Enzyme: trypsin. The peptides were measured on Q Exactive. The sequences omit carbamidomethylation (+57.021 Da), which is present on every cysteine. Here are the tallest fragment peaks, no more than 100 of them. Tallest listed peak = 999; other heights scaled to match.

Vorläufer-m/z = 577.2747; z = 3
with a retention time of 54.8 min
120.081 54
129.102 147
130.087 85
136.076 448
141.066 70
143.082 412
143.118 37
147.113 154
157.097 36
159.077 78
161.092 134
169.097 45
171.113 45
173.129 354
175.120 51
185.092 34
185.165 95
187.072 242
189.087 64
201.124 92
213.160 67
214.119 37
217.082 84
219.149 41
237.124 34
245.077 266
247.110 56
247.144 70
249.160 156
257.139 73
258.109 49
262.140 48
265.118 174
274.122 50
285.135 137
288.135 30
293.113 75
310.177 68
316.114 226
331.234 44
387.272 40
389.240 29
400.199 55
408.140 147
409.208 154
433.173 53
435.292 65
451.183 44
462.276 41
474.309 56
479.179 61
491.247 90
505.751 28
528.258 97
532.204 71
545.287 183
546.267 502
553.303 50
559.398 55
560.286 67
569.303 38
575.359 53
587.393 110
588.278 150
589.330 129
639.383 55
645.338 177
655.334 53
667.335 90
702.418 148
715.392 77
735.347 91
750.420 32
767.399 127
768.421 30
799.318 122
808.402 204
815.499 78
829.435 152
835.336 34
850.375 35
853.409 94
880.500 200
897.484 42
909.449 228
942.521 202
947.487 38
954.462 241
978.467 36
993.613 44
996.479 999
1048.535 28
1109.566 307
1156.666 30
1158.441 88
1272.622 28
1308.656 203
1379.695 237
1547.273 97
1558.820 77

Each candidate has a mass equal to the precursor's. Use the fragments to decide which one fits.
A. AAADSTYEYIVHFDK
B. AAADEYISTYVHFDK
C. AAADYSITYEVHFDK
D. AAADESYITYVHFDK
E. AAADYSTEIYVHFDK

Answer: B
The counts of b and y ions that match are 7 for A, 12 for B, 7 for C, 10 for D and 8 for E.

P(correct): 99%
Peak annotations:
147.113 y1
262.140 y2
409.208 y3
546.267 y4
645.338 y5
808.402 y6
909.449 y7
996.479 y8
1109.566 y9
1272.622 y10
143.082 b2
214.119 b3
129.102 y1-H2O
130.087 y1-NH3
528.258 y4-H2O
978.467 y8-H2O
258.109 int(AAD)
316.114 int(ADE)
400.199 int(YVH)
408.140 int(DEY)
479.179 int(ADEY)
120.081 F immonium
136.076 Y immonium